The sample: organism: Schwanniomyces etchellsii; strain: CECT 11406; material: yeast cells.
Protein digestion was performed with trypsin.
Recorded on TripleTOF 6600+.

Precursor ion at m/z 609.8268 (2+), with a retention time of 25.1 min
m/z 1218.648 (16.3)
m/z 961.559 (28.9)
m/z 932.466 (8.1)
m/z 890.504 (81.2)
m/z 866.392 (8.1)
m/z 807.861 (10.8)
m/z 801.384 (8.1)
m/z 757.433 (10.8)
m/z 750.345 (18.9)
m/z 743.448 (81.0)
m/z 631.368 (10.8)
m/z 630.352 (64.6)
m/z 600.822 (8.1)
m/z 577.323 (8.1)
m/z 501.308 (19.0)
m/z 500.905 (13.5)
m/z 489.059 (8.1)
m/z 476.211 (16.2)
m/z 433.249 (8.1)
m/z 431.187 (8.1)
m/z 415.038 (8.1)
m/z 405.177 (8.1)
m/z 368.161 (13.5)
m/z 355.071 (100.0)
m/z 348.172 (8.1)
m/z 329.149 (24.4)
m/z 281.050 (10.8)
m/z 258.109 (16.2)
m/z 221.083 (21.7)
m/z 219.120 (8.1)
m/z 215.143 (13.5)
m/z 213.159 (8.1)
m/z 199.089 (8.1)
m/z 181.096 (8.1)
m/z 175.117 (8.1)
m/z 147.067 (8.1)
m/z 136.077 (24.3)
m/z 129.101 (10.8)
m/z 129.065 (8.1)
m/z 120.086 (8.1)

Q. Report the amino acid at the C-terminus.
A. Arginine, written R.

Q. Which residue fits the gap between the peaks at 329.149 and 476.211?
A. The spacing comes out at 147.062. That corresponds to phenylalanine (F), residue mass 147.068.

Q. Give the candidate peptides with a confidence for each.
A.
* AGEAFIENVIR [99%]

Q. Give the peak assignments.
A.
  890.504 y7
  743.448 y6
  630.352 y5
  961.559 y8
  329.149 b4
  501.308 y4
  1218.648 prec
  258.109 b3
  476.211 b5
  129.065 b2
  175.117 y1
  213.159 internal VI
  405.177 internal GEAF
  600.822 prec-H2O++

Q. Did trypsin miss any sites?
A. Zero missed sites.